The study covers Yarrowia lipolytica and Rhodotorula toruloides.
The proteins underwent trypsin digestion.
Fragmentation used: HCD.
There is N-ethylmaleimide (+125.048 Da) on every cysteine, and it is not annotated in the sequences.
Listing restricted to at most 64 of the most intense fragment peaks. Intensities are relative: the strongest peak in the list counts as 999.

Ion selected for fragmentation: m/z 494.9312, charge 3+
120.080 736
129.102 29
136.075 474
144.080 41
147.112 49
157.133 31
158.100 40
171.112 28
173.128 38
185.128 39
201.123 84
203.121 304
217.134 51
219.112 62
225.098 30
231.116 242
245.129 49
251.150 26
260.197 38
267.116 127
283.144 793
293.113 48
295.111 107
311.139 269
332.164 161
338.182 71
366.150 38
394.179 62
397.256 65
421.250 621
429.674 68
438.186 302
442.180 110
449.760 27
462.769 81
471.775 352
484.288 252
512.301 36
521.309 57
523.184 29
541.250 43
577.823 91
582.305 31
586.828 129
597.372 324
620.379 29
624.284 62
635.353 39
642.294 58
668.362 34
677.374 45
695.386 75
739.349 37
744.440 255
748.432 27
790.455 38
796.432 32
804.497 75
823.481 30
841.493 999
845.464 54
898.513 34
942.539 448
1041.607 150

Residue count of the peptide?
12 amino acid residues.

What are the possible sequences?
FYMVTPFISHLK
Estimated probability: 99%
Other contenders: none

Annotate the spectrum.
147.112 = y1, 260.197 = y2, 397.256 = y3, 484.288 = y4, 597.372 = y5, 744.440 = y6, 841.493 = y7, 421.250 = y7++, 942.539 = y8, 471.775 = y8++, 1041.607 = y9, 521.309 = y9++, 586.828 = y10++, 668.362 = y11++, 311.139 = b2, 442.180 = b3, 541.250 = b4, 642.294 = b5, 739.349 = b6, 129.102 = y1-H2O, 823.481 = y7-H2O, 462.769 = y8-H2O++, 512.301 = y9-H2O++, 577.823 = y10-H2O++, 624.284 = b5-H2O, 283.144 = a2, 173.128 = internal VT-CO, 201.123 = internal VT, 203.121 = internal MV-CO, 217.134 = internal PF-CO, 225.098 = internal SH, 231.116 = internal MV, 245.129 = internal PF, 251.150 = internal HL, 267.116 = internal YM-CO, 295.111 = internal YM, 332.164 = internal MVT, 338.182 = internal ISH, 394.179 = internal YMV, 582.305 = internal PFISH, 695.386 = internal PFISHL, 120.080 = imm F, 136.075 = imm Y

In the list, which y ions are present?
y1, y2, y3, y4, y5, y6, y7, y8, y9, y10 and y11.

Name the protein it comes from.
mRNA-decapping enzyme subunit 2 (Rt10032_c14g5246, A0A511KLJ0, Rhodotorula toruloides), residues 270 to 281 (shared; other genes: 2).